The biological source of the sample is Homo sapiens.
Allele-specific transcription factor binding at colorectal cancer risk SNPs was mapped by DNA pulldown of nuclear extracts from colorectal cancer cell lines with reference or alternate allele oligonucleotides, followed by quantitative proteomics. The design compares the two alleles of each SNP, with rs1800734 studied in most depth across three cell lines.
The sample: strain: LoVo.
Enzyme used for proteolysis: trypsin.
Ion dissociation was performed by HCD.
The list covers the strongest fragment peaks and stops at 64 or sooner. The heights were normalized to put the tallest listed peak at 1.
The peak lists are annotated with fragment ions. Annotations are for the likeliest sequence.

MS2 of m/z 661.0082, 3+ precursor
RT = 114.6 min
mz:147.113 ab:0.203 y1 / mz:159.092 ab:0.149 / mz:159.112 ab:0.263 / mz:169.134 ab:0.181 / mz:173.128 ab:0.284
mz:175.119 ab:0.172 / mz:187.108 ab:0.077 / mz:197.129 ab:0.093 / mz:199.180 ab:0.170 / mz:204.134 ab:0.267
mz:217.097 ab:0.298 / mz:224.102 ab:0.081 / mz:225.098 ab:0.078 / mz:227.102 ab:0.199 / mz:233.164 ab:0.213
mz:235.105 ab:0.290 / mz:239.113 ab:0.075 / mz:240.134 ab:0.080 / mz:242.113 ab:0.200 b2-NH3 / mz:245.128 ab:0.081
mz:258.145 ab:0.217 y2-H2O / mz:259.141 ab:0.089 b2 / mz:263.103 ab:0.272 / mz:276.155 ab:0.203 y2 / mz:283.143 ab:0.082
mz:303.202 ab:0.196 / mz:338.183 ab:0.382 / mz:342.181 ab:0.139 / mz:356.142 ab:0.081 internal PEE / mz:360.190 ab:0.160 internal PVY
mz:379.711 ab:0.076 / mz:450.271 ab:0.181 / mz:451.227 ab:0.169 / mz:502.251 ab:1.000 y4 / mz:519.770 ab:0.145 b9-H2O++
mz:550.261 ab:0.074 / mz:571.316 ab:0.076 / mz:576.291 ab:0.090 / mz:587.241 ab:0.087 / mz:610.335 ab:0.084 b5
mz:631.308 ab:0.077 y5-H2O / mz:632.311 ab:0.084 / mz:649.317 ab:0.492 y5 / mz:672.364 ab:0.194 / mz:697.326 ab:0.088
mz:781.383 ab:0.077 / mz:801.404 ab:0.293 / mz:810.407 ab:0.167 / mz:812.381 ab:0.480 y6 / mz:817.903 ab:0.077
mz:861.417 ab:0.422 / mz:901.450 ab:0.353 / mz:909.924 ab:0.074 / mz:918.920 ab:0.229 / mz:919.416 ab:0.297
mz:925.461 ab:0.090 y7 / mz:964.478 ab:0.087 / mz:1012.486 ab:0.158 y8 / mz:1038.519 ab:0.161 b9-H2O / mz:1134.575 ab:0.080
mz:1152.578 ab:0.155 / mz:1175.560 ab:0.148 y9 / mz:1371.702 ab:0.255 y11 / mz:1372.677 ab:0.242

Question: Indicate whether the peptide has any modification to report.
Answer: Yes. Modification entry: carbamylation on the N-terminus.

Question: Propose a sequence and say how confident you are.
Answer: (+43.01)-SKITHPVYSLYFPEEK
ID confidence: high, 98%
Could also be: nothing close

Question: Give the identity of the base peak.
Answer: m/z 502.251 = y4; the last 4 residues (PEEK), charge 1+.